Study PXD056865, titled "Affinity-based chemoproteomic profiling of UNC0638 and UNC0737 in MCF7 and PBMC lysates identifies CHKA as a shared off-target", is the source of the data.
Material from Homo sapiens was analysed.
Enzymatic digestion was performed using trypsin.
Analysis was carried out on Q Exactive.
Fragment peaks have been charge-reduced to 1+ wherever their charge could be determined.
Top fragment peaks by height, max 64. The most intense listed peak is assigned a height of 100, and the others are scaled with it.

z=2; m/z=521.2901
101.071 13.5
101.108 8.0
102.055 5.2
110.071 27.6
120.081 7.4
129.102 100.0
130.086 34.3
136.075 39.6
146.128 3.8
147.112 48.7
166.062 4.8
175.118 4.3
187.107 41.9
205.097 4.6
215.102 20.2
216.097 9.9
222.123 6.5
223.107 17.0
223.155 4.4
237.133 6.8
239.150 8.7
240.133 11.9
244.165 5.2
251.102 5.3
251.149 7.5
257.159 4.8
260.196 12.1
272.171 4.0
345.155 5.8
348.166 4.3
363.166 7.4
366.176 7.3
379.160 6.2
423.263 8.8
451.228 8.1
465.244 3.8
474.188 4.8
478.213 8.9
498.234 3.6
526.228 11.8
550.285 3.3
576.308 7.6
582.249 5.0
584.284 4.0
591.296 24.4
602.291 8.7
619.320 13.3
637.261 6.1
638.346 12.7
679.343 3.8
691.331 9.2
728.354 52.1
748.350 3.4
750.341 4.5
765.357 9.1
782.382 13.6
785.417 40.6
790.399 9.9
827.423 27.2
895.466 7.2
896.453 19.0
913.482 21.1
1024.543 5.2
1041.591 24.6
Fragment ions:
- 147.112: y1
- 260.196: y2
- 423.263: y3
- 638.346: y5
- 785.417: y6
- 913.482: y7
- 257.159: b2
- 619.320: b5
- 782.382: b6
- 895.466: b7
- 129.102: y1-H2O
- 130.086: y1-NH3
- 896.453: y7-NH3
- 239.150: b2-H2O
- 240.133: b2-NH3
- 602.291: b5-NH3
- 765.357: b6-NH3
- 101.108: a1
- 345.155: internal QFS-H2O
- 363.166: internal QFS
- 379.160: internal SQY
- 526.228: internal FSQY
- 101.071: Q immonium
- 120.081: F immonium
- 136.075: Y immonium
Leading candidate: KQFSQYIK (prob. 0.99)
Molecular formula: C49H76N12O13; Intensity explained: 54%; Bond coverage: 6 of 7; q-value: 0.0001; From protein: Large ribosomal subunit protein uL18 (RPL5, P46777); Precursor neutral mass: 1040.566 Da